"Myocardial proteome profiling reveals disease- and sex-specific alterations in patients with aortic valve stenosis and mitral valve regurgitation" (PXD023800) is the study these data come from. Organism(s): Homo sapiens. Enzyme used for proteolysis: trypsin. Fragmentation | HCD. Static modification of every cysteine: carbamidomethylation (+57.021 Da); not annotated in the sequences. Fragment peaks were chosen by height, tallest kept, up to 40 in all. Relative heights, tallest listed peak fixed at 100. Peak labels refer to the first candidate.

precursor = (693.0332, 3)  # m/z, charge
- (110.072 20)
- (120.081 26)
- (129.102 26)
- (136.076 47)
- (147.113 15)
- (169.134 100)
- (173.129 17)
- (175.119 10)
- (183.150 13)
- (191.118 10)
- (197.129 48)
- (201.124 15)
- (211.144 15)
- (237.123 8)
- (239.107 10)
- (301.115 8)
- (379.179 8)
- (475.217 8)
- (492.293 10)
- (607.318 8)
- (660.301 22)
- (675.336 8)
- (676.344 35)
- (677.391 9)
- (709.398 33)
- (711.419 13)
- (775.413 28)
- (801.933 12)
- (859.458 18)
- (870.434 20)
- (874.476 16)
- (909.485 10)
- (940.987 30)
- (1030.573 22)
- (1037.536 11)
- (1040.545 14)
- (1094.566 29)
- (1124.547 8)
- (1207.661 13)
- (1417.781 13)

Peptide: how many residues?
The peptide is 19 residues long.

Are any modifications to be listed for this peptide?
The answer is yes: oxidation on M16.

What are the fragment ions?
129.102	y1-H2O
136.076	immonium Y
147.113	y1
169.134	a2
183.150	int(PI-CO)
197.129	b2
211.144	int(PI)
301.115	int(DGGA)
475.217	b4
660.301	b7
676.344	y5
709.398	y12++
711.419	y6-CH4SO
775.413	y6
801.933	y15++
859.458	y16++
870.434	b9
874.476	y7
940.987	y17++
1030.573	y9-CH4SO
1037.536	y8
1040.545	b11
1094.566	y9
1207.661	y10
1417.781	y12

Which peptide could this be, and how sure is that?
PVYDGGAPIIGYVVEM(+15.99)RPK, 85%; else PVYDGGAPIIGYVVEMRP(+15.99)K, 15%
Too few site-determining ions to place the modification firmly.